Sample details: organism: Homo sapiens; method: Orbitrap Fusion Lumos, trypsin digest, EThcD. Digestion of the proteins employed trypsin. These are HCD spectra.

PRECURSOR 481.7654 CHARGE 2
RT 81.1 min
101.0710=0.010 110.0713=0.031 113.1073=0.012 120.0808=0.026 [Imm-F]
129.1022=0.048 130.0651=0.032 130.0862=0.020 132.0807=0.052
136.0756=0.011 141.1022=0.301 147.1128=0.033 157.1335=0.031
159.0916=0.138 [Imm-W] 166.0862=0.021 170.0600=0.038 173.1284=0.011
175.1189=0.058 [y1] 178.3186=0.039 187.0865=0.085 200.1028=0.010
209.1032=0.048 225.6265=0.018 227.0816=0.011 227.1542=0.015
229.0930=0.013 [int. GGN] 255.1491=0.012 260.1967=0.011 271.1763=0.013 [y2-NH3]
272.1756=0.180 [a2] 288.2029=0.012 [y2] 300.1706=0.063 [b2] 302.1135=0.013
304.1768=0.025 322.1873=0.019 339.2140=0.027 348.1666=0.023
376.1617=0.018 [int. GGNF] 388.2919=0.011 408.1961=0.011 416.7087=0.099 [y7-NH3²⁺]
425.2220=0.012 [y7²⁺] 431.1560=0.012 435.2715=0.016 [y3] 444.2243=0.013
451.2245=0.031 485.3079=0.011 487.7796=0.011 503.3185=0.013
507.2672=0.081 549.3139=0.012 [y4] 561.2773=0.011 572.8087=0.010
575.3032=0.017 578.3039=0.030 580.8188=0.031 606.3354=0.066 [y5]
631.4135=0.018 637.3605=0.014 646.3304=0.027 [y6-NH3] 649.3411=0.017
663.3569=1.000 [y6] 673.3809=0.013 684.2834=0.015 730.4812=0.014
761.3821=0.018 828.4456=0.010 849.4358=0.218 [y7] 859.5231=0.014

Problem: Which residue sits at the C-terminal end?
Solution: R = arginine.

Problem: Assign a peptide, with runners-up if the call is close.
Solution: LWGGNFLR
Est. probability: 99%
Another precursor seems to contribute: HALQGAALWDEVKDKLK [z=4] - 147.1128 (y1), 209.1032 (b2), 260.1967 (y2), 322.1873 (b3), 388.2919 (y3), 503.3185 (y4), 507.2672 (b5), 578.3039 (b6), 631.4135 (y5), 649.3411 (b7), 730.4812 (y6), 859.5231 (y7)